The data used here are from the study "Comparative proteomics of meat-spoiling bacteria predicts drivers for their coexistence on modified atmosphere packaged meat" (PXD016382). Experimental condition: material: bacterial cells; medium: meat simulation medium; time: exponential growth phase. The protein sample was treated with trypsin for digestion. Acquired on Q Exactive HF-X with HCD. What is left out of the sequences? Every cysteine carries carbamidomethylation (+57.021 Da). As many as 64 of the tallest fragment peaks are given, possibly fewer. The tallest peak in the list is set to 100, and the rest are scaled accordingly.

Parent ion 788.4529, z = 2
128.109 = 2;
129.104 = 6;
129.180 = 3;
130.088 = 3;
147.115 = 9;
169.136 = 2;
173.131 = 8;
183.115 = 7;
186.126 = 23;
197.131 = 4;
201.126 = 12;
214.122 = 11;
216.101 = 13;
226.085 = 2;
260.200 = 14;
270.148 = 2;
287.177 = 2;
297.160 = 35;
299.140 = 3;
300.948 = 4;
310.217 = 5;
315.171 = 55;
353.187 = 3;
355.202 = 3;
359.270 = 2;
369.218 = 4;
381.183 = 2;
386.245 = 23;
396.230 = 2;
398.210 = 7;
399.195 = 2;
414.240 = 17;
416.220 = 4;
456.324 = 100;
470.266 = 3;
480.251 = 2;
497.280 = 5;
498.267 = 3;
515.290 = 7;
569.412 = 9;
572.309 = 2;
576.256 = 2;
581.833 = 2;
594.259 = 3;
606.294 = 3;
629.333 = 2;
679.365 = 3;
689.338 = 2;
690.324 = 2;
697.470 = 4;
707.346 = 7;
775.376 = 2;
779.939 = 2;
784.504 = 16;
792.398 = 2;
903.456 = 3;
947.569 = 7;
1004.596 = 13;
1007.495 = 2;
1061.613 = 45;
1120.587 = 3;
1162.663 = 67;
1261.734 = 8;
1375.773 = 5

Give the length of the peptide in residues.
Residues: 15.

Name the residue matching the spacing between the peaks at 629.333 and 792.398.
Here the gap is 163.065, a match for tyrosine (Y) with its residue mass of 163.063.

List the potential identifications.
VTNVTGGYSQIPVLK
Assignment confidence: 0.99
Not ruled out: n/a

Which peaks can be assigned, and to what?
y4 (456.324), y11 (1162.663), b3 (315.171), y10 (1061.613), b3-H2O (297.160), a4 (386.245), internal NV-CO (186.126), b4 (414.240), y7 (784.504), y2 (260.200), y9 (1004.596), internal TN (216.101), b2 (201.126), internal NV (214.122), y1 (147.115), y5 (569.412), a2 (173.131), y12 (1261.734), b2-H2O (183.115), b5 (515.290), y8 (947.569), y1-H2O (129.104), internal IPV (310.217), b5-H2O (497.280), y13 (1375.773), internal TNVT (416.220), internal PV (197.131), y6 (697.470), b11 (1120.587), y1-NH3 (130.088), b5-NH3 (498.267), a3 (287.177), b8 (792.398), b10 (1007.495), prec-NH3++ (779.939), b4-H2O (396.230), b7 (629.333), y11++ (581.833), b8-NH3 (775.376), internal PV-CO (169.136), b6 (572.309), y3 (359.270)